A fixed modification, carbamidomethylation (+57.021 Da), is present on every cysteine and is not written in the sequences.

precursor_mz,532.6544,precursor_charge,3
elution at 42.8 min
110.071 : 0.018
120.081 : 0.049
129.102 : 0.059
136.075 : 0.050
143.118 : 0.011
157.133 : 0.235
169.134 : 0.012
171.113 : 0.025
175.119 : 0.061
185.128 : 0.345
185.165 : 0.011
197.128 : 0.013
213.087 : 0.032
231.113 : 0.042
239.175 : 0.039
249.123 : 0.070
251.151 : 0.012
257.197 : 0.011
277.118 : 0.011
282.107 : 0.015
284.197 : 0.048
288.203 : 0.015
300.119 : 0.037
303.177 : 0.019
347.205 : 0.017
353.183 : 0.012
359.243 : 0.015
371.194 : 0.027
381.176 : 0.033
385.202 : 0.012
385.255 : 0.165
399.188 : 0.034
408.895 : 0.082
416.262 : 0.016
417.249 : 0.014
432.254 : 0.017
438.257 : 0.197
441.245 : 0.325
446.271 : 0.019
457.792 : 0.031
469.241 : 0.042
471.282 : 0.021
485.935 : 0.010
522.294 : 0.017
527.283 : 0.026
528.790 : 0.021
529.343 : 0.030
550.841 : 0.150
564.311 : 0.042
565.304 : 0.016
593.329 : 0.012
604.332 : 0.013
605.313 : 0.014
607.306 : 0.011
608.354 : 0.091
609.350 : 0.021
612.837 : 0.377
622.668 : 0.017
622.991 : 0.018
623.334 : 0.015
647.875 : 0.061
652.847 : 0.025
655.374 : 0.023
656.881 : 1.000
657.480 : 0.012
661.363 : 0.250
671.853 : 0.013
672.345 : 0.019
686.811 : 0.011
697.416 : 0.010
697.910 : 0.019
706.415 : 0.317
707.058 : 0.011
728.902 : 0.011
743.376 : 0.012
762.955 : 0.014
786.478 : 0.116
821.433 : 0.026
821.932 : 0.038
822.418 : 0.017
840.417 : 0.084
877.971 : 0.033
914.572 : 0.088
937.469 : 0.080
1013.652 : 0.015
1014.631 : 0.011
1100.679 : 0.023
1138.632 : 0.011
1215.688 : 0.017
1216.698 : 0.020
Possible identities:
1. ALVPDSVKKELLQR (99%)
PTMs: none; Monoisotopic mass: 1594.9406 Da; Mass error: +0.5 ppm; Matched intensity: 56%; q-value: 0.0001; From protein: Transcription and mRNA export factor ENY2 (ENY2, Q9NPA8); Protein positions: 77-90; Measured neutral mass: 1594.941 Da
Peak identities:
157.13  a2
169.13  internal-VP-CO
175.12  y1
185.13  b2
197.13  internal-VP
213.09  internal-PD
257.20  internal-KK
282.11  internal-PDS-H2O
284.20  b3
300.12  internal-PDS
303.18  y2
399.19  internal-VPDS
416.26  y3
438.26  y11^3
457.79  y7^2
471.28  y12^3
527.28  internal-PDSVK
529.34  y4
550.84  y9^2
565.30  b6-H2O
608.35  y10^2
647.88  y11-H2O^2
655.37  internal-PDSVKK
656.88  y11^2
697.42  y12-H2O^2
697.91  y12-NH3^2
706.42  y12^2
762.96  y13^2
786.48  y6
914.57  y7
1013.65  y8
1100.68  y9
1215.69  y10
1216.70  y10 isotope

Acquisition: The sample was obtained from Homo sapiens. The study asks whether N-terminal cysteine proteins are acetylated by NatA or oxidised by the oxygen-sensing enzyme ADO. Here, FLAG-tagged JunB was immunoprecipitated from ADO knockout HAP1 cells treated with control siRNA or siRNA against NAA10 or NAA20, with two biological replicates each. The JunB N-terminal acetylation status was then determined by LC-MS/MS. Sample details: strain: HAP1; material: cells; genotype: ADO knockout, transfected with JUNB-FLAG plasmid; health: chronic myelogenous leukemia derived cell line; treatment: non-targeting control siRNA; dose: 25 nM siRNA; medium: IMDM; extract: JUNB-FLAG immunoprecipitation (Flag-Trap), Arg-C digest. Instrument used: Orbitrap Eclipse. Fragmentation used: HCD.